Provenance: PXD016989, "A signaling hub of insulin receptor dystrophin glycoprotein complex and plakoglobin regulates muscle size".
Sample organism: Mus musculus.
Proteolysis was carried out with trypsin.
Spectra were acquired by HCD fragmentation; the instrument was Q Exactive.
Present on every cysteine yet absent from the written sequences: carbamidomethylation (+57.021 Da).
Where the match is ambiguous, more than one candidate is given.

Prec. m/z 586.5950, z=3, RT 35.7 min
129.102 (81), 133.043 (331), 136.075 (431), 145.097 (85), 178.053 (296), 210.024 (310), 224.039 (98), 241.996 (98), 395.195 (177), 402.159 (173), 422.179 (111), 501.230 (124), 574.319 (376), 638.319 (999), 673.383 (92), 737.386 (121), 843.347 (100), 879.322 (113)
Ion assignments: y3+ 395.20 | y6+ 638.32 | y7+ 737.39 | b4+ 402.16 | b5+ 501.23 | y1-H2O+ 129.10 | y6-CH4SO+ 574.32 | y7-CH4SO+ 673.38 | b9-H2O+ 843.35 | a2+ 145.10 | C(cam) immonium 133.04
Match: ATNDVGSDTCVGSVTM(ox)K
Confidence in the match: 0.90
PTMs: oxidation on M16; Mass error: +1.4 ppm; Bonds covered: 5 of 16; Source protein: Titin (Ttn, A2ASS6); Protein positions: 8361-8377; Organism: Mus musculus; Precursor neutral mass: 1756.763 Da; Residues the ladder does not order: A1-D4, G6-C10, G12-V14, T15-K17